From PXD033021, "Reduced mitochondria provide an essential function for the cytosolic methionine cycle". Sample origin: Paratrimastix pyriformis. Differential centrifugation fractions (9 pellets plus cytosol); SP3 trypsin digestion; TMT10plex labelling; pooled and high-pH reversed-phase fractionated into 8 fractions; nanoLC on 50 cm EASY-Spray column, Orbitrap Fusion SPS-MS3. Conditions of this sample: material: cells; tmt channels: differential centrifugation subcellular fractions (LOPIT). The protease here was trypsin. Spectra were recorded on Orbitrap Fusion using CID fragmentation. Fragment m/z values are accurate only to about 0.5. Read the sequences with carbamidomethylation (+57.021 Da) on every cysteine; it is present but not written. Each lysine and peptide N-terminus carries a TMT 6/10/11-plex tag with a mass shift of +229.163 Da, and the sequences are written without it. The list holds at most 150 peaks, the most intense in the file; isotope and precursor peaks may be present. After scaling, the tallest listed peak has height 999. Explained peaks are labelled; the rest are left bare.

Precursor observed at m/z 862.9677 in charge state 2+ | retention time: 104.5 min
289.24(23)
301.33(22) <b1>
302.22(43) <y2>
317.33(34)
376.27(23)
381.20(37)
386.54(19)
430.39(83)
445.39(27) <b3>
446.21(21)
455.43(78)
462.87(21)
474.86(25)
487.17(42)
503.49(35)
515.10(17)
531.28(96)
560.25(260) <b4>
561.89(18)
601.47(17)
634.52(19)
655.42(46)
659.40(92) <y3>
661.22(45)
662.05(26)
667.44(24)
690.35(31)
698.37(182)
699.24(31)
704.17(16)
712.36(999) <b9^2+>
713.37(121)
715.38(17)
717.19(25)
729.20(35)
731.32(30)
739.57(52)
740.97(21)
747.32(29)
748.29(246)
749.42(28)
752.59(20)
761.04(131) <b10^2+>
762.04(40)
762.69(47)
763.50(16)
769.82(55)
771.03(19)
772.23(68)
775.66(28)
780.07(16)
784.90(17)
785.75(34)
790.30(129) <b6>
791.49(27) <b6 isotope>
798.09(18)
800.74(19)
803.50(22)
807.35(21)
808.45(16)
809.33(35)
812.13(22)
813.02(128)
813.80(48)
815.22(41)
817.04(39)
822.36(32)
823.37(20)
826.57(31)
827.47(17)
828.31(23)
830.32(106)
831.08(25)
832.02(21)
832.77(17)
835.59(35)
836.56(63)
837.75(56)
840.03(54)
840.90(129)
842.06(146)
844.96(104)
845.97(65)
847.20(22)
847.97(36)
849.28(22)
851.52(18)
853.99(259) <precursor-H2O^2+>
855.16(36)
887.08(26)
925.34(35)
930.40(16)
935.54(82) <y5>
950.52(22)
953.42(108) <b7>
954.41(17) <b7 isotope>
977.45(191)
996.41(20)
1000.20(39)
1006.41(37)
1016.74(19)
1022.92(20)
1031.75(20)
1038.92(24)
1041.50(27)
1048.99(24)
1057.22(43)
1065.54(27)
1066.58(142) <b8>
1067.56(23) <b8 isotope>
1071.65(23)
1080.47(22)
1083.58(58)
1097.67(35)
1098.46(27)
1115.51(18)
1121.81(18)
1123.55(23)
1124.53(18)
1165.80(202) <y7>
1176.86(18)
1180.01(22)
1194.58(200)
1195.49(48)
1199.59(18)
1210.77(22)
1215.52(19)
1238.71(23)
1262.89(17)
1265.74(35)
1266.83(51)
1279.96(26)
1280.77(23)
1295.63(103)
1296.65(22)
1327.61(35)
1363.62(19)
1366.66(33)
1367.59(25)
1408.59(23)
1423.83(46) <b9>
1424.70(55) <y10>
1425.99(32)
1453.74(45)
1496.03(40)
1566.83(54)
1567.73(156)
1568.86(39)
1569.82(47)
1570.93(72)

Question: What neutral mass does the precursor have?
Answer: Taking the proton mass 1.00728 off the m/z and then multiplying by 2 gives 1723.921 Da.

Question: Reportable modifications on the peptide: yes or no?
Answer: Nope.

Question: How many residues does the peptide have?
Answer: 11 residues.

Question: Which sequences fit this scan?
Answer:
1. AGSDTEYIKPW, firm, 99%

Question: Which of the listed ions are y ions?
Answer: y2, y3, y5, y7 and y10.

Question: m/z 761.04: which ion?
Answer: You are looking at b10^2+ at m/z 761.04, which corresponds to the first 10 residues (AGSDTEYIKP), charge 2+.

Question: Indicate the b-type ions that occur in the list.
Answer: b1, b3, b4, b6, b7, b8, b9 and b10.